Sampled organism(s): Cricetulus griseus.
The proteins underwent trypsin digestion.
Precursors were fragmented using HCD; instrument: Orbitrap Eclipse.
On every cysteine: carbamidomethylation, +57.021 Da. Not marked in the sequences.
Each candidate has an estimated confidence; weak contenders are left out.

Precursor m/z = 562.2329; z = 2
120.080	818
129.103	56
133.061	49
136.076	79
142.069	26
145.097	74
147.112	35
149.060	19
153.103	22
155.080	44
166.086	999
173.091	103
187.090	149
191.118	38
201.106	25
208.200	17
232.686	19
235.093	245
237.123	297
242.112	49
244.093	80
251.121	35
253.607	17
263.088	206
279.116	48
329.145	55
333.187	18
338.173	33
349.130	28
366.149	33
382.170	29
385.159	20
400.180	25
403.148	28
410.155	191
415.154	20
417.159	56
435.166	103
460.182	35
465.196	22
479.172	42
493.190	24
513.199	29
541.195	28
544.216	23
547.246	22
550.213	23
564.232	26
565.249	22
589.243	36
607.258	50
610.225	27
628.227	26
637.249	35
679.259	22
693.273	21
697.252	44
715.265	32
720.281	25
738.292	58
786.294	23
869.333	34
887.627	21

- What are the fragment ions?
  y1 = 166.09 | y2 = 237.12 | y3 = 338.17 | b2 = 263.09 | b3 = 410.16 | b4 = 541.20 | b5 = 628.23 | b6 = 715.27 | b7 = 786.29 | b6-H2O = 697.25 | b8-H2O = 869.33 | a2 = 235.09 | a4 = 513.20 | internal AT-CO = 145.10 | internal AT-H2O = 155.08 | internal AT = 173.09 | internal MF-CO = 251.12 | internal MF = 279.12 | internal FMS = 366.15 | immonium F = 120.08

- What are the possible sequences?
  MMFMSSATAF (confident)

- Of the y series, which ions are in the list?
  y1, y2 and y3.

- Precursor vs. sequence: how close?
  The error is -3.2 ppm relative to the theoretical m/z of 562.2347.

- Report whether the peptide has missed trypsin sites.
  None present.

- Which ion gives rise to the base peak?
  You are looking at y1 at m/z 166.086, which corresponds to the last residue (F), charge 1+.